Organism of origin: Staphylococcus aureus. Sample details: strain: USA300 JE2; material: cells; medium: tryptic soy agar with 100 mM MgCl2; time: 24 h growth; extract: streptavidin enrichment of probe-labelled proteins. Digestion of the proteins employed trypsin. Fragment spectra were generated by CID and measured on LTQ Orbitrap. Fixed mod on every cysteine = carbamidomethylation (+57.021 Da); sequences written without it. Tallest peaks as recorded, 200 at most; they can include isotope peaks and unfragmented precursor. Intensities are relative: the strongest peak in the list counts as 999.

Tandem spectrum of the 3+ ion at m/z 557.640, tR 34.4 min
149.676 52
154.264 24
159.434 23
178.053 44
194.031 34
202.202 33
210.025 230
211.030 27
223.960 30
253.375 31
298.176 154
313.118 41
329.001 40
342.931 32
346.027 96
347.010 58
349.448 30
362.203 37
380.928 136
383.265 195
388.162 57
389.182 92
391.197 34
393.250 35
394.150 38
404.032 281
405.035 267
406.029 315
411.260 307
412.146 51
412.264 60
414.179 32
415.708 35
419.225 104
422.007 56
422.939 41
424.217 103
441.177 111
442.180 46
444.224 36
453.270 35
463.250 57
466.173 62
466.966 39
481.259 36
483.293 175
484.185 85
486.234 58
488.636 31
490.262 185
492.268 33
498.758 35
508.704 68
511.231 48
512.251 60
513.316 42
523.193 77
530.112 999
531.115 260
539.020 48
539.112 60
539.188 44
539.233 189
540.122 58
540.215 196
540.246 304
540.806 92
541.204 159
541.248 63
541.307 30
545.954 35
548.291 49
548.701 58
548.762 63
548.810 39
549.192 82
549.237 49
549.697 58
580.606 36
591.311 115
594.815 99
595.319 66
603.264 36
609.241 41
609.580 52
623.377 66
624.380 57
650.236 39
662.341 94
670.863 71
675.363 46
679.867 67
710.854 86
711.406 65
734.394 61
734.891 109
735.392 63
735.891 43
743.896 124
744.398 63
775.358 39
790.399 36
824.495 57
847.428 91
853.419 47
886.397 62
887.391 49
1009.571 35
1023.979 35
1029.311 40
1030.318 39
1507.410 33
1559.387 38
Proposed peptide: ALQGIDILGQAQTGTGK - very strong, 99%
PTMs: none | Molecular formula: C71H123N21O25 | Theoretical neutral mass: 1669.8999 Da | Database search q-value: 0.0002 | Source protein: DEAD-box ATP-dependent RNA helicase CshA (cshA, Q99SH6) | Protein positions: 36-52 | Species: Staphylococcus aureus | Neutral mass: 1669.898 Da | Residues the ladder does not order: A1-L2, G4-I5, D6-I7, G14-K17
Ion assignments:
362.203 → y4
463.250 → y5 +T
591.311 → y6 +Q
662.341 → y7 +A
790.399 → y8 +Q
847.428 → y9 +G
424.217 → y9 2+
594.815 → y12 2+ +DIL
679.867 → y14 2+ +GI
743.896 → y15 2+ +Q
483.293 → b5
711.406 → b7 +DI
824.495 → b8 +L
1009.571 → b10 +GQ
415.708 → y9-NH3 2+
670.863 → y14-H2O 2+
734.891 → y15-H2O 2+
595.319 → y12 2+ M+1
735.392 → y15-H2O 2+ M+1
735.891 → y15-H2O 2+ M+2
744.398 → y15 2+ M+1